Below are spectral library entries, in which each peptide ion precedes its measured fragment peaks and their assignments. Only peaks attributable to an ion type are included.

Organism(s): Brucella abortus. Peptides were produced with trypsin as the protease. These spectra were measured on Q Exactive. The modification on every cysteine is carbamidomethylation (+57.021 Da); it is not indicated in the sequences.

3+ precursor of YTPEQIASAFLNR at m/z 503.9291
120.081 (31) = imm. F, 136.076 (100) = imm. Y, 175.119 (32) = y1, 237.123 (33) = a2, 265.119 (15) = b2, 289.162 (15) = y2, 313.187 (9) = internal QIA, 402.246 (28) = y3, 549.315 (47) = y4, 619.271 (9) = b5,
620.352 (22) = y5, 707.385 (81) = y6, 778.417 (43) = y7
Confidence: 0.99

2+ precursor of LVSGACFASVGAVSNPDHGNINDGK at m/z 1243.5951
204.136 (15) = y2, 376.131 (7) = internal SGAC, 379.145 (13) = internal ACF, 428.251 (6) = b5, 433.206 (20) = y4, 546.289 (6) = y5, 717.351 (29) = y7, 735.352 (7) = b7, 806.385 (7) = b8, 854.413 (38) = y8,
875.413 (8) = b9-18, 893.430 (6) = b9, 1048.481 (14) = y10-18, 1066.498 (65) = y10, 1137.499 (20) = y23(2+), 1180.540 (19) = y11, 1235.079 (18) = p-17(2+), 1267.574 (47) = y12, 1366.647 (29) = y13, 1437.662 (13) = y14,
1476.677 (7) = y15-18, 1477.661 (24) = y15-17, 1494.692 (100) = y15, 1593.777 (25) = y16, 1662.770 (5) = y17-18, 1680.793 (40) = y17, 1751.837 (33) = y18, 1752.815 (20) = b18-17, 1898.886 (8) = y19, 1899.893 (13) = y19 isotope
Confidence: 0.99

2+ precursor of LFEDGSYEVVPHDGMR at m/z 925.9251
120.082 (12) = imm. F, 175.120 (4) = y1, 233.166 (16) = a2, 261.161 (10) = b2, 363.182 (32) = y3, 478.207 (3) = y4, 712.323 (100) = y6, 794.364 (3) = y7-17, 811.389 (28) = y7, 869.379 (3) = y15(2+),
910.452 (18) = y8, 1039.506 (21) = y9, 1202.569 (13) = y10, 1289.580 (3) = y11, 1346.625 (9) = y12, 1461.648 (12) = y13, 1590.686 (12) = y14
Confidence: 0.99